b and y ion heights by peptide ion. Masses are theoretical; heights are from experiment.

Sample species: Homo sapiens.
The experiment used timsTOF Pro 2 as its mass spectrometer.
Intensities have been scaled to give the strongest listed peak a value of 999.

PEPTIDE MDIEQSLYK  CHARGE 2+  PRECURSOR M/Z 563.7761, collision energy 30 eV
310.176 360 y2
360.159 590 b3
489.201 532 b4
510.292 639 y4
638.351 450 y5
767.393 999 y6
880.477 303 y7
995.504 639 y8

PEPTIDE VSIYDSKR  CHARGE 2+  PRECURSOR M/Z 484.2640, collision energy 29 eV
300.192 60 b3
303.214 76 y2
390.246 67 y3
463.255 72 b4
505.273 166 y4
578.282 49 b5
668.336 999 y5
781.420 460 y6
793.409 69 b7
868.452 773 y7

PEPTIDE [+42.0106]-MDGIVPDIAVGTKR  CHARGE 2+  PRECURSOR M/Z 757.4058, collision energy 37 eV
289.085 443 b2
346.107 408 b3
459.191 999 b4
558.259 284 b5
560.352 307 y5
631.389 367 y6
744.473 378 y7
859.500 278 y8
956.552 863 y9
1055.621 851 y10

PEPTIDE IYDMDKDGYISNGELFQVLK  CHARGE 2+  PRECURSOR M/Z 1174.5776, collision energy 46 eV
634.392 321 y5
881.371 392 b7
938.392 999 b8
1101.456 523 b9
1214.540 440 b10

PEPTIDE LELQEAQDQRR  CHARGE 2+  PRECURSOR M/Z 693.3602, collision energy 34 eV
459.279 907 y3
484.277 369 b4
613.319 999 b5
684.356 799 b6
702.364 661 y5
773.401 738 y6
812.415 307 b7
927.442 768 b8
1030.502 184 y8
1211.601 876 b10